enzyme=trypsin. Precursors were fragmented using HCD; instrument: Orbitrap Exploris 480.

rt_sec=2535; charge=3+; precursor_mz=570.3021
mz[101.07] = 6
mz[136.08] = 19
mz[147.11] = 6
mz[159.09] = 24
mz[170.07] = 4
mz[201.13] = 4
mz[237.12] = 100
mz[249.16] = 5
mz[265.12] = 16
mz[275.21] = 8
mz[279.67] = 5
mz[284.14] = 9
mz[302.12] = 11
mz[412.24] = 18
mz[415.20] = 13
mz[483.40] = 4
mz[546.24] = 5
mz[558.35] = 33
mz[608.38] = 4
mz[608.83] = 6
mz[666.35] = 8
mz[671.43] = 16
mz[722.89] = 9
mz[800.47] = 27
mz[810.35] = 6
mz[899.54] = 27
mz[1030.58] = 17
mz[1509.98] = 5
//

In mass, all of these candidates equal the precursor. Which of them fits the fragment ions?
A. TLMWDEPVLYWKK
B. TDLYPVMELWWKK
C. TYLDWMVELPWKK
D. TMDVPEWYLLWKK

Candidate C: TYLDWMVELPWKK. Matched b and y ions: 2 for A, 3 for B, 13 for C and 2 for D.

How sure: near certain
Ion assignments: 136.08 is Imm-Y; 147.11 is y1; 159.09 is Imm-W; 237.12 is a2; 265.12 is b2; 275.21 is y2; 279.67 is y4++; 284.14 is PW internal; 302.12 is DW internal; 412.24 is PWK internal; 415.20 is LDW internal; 546.24 is LDWM internal; 558.35 is y4; 608.83 is y9++; 666.35 is y10++; 671.43 is y5; 722.89 is y11++; 800.47 is y6; 810.35 is b6; 899.54 is y7; 1030.58 is y8